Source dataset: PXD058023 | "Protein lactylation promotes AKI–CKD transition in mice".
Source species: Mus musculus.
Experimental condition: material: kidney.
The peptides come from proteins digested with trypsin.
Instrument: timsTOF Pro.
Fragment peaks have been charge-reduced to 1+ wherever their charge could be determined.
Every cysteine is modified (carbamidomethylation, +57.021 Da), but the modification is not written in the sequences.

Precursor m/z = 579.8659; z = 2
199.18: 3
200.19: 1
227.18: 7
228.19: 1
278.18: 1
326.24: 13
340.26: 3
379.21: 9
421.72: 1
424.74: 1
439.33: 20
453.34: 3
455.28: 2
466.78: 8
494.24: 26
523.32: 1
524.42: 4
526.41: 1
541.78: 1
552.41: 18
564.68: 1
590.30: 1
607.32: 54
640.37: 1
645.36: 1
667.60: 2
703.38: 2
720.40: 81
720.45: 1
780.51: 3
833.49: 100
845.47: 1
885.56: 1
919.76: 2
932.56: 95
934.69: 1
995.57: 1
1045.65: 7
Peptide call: LLVLLLDGFR [secure]
Modifications: none; Formula: C56H95N13O13; Monoisotopic mass: 1157.7172 Da; Mass error: +0.0 ppm; Explained intensity: 94%; Bond coverage: 7 of 9; Source protein: Glycerophosphocholine cholinephosphodiesterase ENPP6 (Enpp6, Q8BGN3); Residues: 26-35; Measured neutral mass: 1157.717 Da
Peak annotations: 199.18 (a2); 227.18 (b2); 326.24 (b3); 340.26 (int LLL); 379.21 (y3); 439.33 (b4); 466.78 (y8 2+); 494.24 (y4); 523.32 (y9 2+); 524.42 (a5); 552.41 (b5); 590.30 (y5-NH3); 607.32 (y5); 703.38 (y6-NH3); 720.40 (y6); 780.51 (b7); 833.49 (y7); 932.56 (y8); 1045.65 (y9)